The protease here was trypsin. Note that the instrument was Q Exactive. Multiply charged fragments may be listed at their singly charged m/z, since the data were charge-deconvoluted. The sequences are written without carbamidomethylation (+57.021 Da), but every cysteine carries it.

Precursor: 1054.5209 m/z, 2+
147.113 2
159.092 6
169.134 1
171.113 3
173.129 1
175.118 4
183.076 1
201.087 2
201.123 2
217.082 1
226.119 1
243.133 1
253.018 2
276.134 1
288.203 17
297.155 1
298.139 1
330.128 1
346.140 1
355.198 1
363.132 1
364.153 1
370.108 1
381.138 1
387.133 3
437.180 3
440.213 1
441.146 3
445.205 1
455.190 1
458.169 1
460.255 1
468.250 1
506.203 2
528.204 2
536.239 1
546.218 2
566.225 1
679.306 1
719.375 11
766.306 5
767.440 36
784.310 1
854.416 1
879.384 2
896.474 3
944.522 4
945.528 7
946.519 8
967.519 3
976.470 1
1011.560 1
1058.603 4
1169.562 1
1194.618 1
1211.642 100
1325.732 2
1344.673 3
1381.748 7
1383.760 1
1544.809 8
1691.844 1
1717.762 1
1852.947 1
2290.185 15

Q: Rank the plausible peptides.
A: EAESFYGIPFAEPPIGDLR
Chance of being right: 99%
Also possible: none

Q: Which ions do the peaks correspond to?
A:
1211.642	y(11)
767.440	y(7)
288.203	y(2)
1544.809	y(14)
1381.748	y(13)
766.306	b(7)-H2O
175.118	y(1)
896.474	y(8)
967.519	y(9)
171.113	internal-GI
879.384	b(8)-H2O
201.087	b(2)
546.218	b(5)-H2O
784.310	b(7)
445.205	internal-PFAE
183.076	b(2)-H2O
217.082	internal-ES
298.139	internal-AEP
346.140	internal-ESF-H2O
364.153	internal-ESF
1194.618	y(11)-NH3
455.190	internal-SFYG
460.255	y(4)
330.128	b(3)

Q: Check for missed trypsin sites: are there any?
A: Zero missed sites.